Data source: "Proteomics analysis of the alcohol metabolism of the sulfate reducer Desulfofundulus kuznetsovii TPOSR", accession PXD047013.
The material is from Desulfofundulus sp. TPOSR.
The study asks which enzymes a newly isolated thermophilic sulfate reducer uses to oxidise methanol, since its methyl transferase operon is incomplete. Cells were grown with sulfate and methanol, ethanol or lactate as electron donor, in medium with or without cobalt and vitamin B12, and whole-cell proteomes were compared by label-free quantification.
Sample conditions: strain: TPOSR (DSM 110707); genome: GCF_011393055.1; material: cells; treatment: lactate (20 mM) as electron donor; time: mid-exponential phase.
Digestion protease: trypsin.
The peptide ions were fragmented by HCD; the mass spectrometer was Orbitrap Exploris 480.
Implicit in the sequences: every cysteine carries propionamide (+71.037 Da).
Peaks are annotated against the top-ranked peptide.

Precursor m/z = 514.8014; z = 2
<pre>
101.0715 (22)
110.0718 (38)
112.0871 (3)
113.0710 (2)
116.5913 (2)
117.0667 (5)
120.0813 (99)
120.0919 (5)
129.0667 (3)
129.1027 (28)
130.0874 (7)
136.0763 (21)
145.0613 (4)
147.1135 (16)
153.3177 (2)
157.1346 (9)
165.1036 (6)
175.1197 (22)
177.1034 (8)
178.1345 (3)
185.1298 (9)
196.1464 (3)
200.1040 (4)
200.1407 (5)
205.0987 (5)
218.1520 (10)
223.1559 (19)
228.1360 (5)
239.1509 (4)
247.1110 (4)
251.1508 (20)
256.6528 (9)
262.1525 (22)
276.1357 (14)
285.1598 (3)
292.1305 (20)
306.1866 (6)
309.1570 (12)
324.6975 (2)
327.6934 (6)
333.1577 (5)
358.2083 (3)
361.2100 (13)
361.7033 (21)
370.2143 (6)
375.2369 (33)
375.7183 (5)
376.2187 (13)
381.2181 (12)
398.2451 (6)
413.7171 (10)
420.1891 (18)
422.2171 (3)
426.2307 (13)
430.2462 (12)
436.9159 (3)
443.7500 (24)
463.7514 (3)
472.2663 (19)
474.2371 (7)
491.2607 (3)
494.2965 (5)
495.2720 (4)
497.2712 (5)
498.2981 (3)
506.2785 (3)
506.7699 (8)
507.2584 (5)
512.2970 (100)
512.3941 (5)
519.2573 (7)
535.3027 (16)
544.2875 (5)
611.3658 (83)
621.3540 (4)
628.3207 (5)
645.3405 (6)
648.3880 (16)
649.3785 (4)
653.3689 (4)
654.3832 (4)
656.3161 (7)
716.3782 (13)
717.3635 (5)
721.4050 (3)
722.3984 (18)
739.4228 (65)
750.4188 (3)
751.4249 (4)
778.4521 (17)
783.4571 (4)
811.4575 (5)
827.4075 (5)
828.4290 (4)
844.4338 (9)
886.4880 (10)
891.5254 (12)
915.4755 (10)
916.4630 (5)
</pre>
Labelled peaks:
  110.07 imm H
  129.10 y1-18
  130.09 y1-17
  136.08 imm Y
  147.11 y1
  200.14 y2-18
  218.15 y2
  223.16 a2
  251.15 b2
  324.70 b6^2
  381.22 y3
  422.22 b4
  494.30 y4
  535.30 b5
  648.39 b6
  778.45 y7
  783.46 a7
  811.46 b7
  891.53 y8
Best candidate: HLGNILYAK, very high, 99%
Chemical formula: C48H77N13O12; Calculated monoisotopic mass: 1027.5815 Da; Bonds covered: 7 of 8; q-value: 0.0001; Precursor neutral mass: 1027.588 Da
Likely also present: SGFQVHLSR (2+), giving b2 145.06, y1 175.12, y2 262.15, b3 292.13, y3 375.24, b4 420.19, y4 512.30, b5 519.26, y5 611.37, b6 656.32, y6 739.42